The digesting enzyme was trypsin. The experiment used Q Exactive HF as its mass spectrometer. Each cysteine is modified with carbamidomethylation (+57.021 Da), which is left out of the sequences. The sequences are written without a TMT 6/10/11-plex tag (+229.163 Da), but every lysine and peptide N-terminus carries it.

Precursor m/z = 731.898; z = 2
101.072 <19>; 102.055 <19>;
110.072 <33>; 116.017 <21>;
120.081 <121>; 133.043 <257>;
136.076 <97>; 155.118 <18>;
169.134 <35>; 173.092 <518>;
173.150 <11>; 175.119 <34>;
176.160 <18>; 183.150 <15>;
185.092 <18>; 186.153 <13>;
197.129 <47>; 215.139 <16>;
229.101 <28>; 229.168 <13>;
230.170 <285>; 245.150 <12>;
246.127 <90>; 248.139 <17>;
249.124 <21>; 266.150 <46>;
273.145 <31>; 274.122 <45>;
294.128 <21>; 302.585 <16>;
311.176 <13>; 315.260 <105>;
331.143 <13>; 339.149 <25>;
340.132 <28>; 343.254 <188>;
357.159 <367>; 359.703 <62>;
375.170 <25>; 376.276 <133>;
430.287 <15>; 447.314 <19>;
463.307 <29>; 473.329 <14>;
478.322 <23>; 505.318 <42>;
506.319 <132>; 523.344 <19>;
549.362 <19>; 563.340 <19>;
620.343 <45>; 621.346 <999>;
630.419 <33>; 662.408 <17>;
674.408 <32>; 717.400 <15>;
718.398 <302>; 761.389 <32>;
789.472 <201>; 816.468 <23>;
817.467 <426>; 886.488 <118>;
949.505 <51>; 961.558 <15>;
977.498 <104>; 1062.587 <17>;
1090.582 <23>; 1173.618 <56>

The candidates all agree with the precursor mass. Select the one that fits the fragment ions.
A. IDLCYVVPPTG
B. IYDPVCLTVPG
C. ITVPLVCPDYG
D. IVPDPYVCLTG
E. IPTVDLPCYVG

It's B: IYDPVCLTVPG. Matched b and y ions: 1 for A, 8 for B, 1 for C, 2 for D and 1 for E.

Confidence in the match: confident
Peaks accounted for: 621.346 b3, 173.092 y2, 817.467 b5, 357.159 internal-PVC, 718.398 b4, 230.170 tag ion, 133.043 Imm-C(cam), 789.472 a5, 343.254 b1, 506.319 b2, 315.260 a1, 977.498 b6, 136.076 Imm-Y, 246.127 internal-CL-CO, 1173.618 b8-H2O, 949.505 a6, 197.129 internal-PV, 274.122 internal-CL, 169.134 internal-PV-CO, 375.170 internal-CLT, 1090.582 b7, 478.322 a2, 1062.587 a7, 215.139 internal-LT